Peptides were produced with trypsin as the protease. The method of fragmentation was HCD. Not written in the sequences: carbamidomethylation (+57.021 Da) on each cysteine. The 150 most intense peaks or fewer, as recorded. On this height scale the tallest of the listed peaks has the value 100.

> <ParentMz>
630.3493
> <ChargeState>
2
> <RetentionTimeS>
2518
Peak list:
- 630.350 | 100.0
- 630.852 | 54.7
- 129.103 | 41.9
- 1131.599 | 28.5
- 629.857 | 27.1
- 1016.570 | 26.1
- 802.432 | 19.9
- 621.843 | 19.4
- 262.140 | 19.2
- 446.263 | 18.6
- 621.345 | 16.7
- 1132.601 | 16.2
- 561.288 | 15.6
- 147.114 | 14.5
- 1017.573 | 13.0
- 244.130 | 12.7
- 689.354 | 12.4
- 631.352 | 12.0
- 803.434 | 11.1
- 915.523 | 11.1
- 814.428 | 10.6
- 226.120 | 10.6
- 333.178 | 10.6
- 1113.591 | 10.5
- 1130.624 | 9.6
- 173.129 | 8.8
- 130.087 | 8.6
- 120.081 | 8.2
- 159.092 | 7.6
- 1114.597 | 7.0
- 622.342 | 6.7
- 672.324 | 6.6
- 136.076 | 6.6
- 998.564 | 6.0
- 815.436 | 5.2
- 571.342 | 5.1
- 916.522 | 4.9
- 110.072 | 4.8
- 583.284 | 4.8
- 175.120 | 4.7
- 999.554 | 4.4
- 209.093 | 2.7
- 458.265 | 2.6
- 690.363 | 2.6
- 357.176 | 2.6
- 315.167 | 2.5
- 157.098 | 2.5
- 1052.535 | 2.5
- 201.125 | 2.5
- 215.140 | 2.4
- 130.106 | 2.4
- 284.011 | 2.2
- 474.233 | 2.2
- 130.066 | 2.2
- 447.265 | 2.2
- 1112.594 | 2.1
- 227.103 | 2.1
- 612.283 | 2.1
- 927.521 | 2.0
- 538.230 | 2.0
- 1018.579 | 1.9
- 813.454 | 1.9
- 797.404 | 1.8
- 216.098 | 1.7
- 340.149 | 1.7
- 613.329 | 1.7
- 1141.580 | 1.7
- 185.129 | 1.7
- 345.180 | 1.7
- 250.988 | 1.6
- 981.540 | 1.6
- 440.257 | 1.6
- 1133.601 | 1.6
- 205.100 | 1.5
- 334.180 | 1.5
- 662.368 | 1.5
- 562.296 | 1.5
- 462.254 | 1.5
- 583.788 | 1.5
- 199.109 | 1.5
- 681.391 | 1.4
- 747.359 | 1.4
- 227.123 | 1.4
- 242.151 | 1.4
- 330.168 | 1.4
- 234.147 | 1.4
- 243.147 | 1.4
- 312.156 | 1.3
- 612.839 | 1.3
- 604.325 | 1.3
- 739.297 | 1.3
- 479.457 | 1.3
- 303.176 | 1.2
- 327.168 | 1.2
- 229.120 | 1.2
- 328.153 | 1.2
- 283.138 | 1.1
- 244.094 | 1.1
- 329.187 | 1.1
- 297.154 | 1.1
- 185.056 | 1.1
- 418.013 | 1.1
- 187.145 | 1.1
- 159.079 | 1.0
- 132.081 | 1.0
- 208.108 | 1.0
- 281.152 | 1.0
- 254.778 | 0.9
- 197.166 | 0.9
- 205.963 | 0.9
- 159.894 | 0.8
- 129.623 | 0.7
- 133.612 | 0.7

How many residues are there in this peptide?
Number of residues: 11.

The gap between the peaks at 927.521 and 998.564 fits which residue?
Subtraction gives 71.043, which matches the residue mass of alanine (A) (71.037).

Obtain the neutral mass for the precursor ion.
1258.684 Da; that is (m/z − 1.00728) times 2.

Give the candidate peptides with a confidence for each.
KN(+0.98)TLLQDLADK (confident, 99%)

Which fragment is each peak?
y1-H2O	129.103
y1-NH3	130.087
y1	147.114
internal LA	185.129
internal TL-CO	187.145
internal DL-CO	201.125
internal TL	215.140
internal QD-CO	216.098
b2-H2O	226.120
b2-NH3	227.103
b2-H2O isotope	227.123
internal DL	229.120
internal LQ	242.151
internal QD	244.094
b2	244.130
y2	262.140
y5++	281.152
internal N(+0.98)TL-H2O	312.156
y3-H2O	315.167
b3-H2O	327.168
b3-NH3	328.153
internal N(+0.98)TL	330.168
y3	333.178
y3 isotope	334.180
b3	345.180
internal LQD	357.176
b4-H2O	440.257
y4	446.263
y4 isotope	447.265
b4	458.265
y5	561.288
y5 isotope	562.296
b5	571.342
p-H2O++	621.345
p-NH3++	621.843
p-NH3++ isotope	622.342
p++	630.350
p++ isotope	630.852
p++ 2nd isotope	631.352
y6-NH3	672.324
b6-H2O	681.391
y6	689.354
y6 isotope	690.363
b7-NH3	797.404
y7	802.432
y7 isotope	803.434
b7	814.428
b7 isotope	815.436
y8	915.523
y8 isotope	916.522
b8	927.521
b9-NH3	981.540
b9	998.564
y9-NH3	999.554
y9	1016.570
y9 isotope	1017.573
y9 2nd isotope	1018.579
b10	1113.591
b10 isotope	1114.597
y10	1131.599
y10 isotope	1132.601
y10 2nd isotope	1133.601

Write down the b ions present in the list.
b2, b3, b4, b5, b7, b8, b9 and b10.